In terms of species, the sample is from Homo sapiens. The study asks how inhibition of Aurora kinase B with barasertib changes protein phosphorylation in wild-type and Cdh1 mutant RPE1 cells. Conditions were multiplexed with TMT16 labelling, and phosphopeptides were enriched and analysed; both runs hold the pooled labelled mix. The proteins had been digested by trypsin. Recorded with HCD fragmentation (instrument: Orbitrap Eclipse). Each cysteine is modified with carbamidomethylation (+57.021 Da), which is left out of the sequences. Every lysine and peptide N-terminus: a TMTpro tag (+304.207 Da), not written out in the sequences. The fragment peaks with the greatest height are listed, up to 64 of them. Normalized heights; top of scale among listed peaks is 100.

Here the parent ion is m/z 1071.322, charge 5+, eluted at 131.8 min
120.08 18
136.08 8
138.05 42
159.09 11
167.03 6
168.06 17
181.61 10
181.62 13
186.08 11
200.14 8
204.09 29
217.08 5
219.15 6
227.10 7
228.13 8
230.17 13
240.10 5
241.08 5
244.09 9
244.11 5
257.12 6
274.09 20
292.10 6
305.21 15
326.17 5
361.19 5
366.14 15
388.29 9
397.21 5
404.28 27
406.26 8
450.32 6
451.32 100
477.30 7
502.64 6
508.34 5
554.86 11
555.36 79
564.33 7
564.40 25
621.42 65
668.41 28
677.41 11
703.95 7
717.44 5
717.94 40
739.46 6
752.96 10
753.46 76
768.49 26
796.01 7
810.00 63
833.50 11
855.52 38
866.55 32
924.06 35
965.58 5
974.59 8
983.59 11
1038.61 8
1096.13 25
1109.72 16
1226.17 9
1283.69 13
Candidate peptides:
1. TASIKPEVALLDTQDMENM(ox)S(ph)DDDGWEFVNLGDQQSFGIK | 0.85
2. TASIKPEVALLDTQDM(ox)ENMS(ph)DDDGWEFVNLGDQQSFGIK | 0.15
Intensity explained: 73%
Backbone bonds with an ion: 22 of 38
Precursor neutral mass: 5351.574 Da
Stretches of unproven order: P6-E7, M16-E17, N18-L30, G31-Q33
What each peak is for the leading candidate:
451.32: y1
564.40: y2
621.42: y3
768.49: y4
855.52: y5
983.59: y6
1283.69: y9
406.26: b1
477.30: b2
564.33: b3
677.41: b4
1109.72: b5
555.36: b5++
668.41: b7++
717.94: b8++
753.46: b9++
810.00: b10++
866.55: b11++
924.06: b12++
974.59: b13++
1038.61: b14++
1096.13: b15++
1226.17: b17++
965.58: y6-H2O
200.14: int. NL-CO
217.08: int. DT
227.10: int. PE
228.13: int. NL
244.09: int. QD
244.11: int. GW
257.12: int. QQ
326.17: int. PEV
361.19: int. FVN
397.21: int. PEVA
120.08: F immonium
159.09: W immonium
305.21: tag ion